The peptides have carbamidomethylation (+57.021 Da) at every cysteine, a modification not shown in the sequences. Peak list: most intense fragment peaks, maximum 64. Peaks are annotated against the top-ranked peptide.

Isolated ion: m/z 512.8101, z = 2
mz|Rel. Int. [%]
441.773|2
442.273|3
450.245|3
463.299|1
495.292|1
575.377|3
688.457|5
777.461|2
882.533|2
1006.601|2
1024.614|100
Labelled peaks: 441.773 is y7(2+); 450.245 is b5; 575.377 is y4; 688.457 is y5; 777.461 is b7; 882.533 is y7; 1024.614 is precursor
Best hit: AAGHLLK[hydroxyisobutyryl]TK
Confidence: 40%
Competing matches: none close

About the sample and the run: The sample comes from Mus musculus. Recorded for this sample: material: kidney. Protein cleavage by trypsin. Tandem mass spectra were obtained on timsTOF Pro. The peak lists were processed by MaxQuant, which moves fragments of known charge to their 1+ m/z.